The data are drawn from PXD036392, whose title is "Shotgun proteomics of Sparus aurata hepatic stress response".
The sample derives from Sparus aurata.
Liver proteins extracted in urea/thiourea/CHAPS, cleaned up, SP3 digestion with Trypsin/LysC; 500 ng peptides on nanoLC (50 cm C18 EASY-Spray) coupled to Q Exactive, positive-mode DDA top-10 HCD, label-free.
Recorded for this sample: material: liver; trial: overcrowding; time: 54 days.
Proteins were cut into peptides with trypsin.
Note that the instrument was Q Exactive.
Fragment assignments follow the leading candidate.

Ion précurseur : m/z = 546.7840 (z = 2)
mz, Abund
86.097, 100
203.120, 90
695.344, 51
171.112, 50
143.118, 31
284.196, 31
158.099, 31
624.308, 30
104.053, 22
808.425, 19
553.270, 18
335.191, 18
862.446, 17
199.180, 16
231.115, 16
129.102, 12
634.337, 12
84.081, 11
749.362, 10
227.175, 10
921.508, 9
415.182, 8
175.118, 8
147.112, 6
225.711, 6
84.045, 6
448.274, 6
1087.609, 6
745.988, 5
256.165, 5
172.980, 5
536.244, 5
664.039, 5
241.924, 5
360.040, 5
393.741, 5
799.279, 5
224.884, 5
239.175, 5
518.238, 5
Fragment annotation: 84.045 = imm. E-18, 84.081 = imm. K-17, 86.097 = imm. L/I, 104.053 = imm. M, 129.102 = y1-18, 147.112 = y1, 203.120 = a2, 231.115 = b2, 335.191 = y3, 415.182 = int. LDGE, 448.274 = y4, 634.337 = y6, 749.362 = y7, 862.446 = y8
Putative IDs:
1. MVLDGEISTK: 99%
PTMs: none
Molecular formula: C46H81N11O17S
Theoretical neutral mass: 1091.5533 Da
Precursor mass error: +0.2 ppm
Intensity explained: 47%
Backbone bonds with an ion: 6 of 9
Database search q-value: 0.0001
Protein match: Alpha-aminoadipic semialdehyde synthase, mitochondrial (AASS, A0A671V437)
Organism: Sparus aurata
Observed mass: 1091.553 Da
Order not fixed by the main ion series: M1-V2, G5-E6, S8-T9
Likely interfering peptide: AVILAAGYGTR [z=2] - 171.112 = b2, 175.118 = y1, 284.196 = b3, 553.270 = y5, 624.308 = y6, 695.344 = y7, 808.425 = y8, 921.508 = y9